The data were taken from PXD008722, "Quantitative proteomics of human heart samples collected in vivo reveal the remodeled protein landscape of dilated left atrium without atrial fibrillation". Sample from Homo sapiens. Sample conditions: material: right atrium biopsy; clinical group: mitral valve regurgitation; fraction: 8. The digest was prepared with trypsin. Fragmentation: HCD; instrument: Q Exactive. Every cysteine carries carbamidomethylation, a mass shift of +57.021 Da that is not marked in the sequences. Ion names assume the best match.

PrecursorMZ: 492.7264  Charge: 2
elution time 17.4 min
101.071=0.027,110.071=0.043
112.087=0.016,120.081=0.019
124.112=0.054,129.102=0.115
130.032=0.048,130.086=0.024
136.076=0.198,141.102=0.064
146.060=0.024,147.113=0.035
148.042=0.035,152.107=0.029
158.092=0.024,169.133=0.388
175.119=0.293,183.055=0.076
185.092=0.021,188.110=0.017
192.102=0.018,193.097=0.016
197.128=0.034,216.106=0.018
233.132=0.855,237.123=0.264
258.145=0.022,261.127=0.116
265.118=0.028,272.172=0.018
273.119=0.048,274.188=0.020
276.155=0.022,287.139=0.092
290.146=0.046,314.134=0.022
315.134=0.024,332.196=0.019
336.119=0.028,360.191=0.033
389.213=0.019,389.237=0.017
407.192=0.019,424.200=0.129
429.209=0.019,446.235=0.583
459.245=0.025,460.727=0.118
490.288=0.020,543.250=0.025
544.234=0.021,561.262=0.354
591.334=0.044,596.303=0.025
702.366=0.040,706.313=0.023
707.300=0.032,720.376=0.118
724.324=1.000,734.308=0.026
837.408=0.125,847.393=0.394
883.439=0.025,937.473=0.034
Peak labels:
y1	175.119
y2	290.146
y3	389.213
y4	446.235
y5	561.262
y6	724.324
y7	837.408
b2	261.127
y1-NH3	158.092
y2-NH3	273.119
y4-NH3	429.209
y5-H2O	543.250
y5-NH3	544.234
y6-H2O	706.313
y6-NH3	707.300
b2-CH4SO	197.128
b3-CH4SO	360.191
a2	233.132
precursor-CH4SO^2	460.727
int(YDG)	336.119
Imm-R-NH3	112.087
Imm-Y	136.076
Proposed sequence: M[+15.9949]IYDGVDR
ID confidence: 99%
Formula: C41H65N11O15S; Error: +0.0 ppm; Matched intensity: 61%; Bond coverage: 7 of 7; Source protein: Bone morphogenetic protein 10 (BMP10, O95393); Organism: Homo sapiens; Residues the ladder does not order: none
Probably co-isolated: TYETTLEK (2+, m/z 492.75): y1 147.113, b2 265.118, y2 276.155, y3 389.237, y4 490.288, y5 591.334, y6 720.376, y7 883.439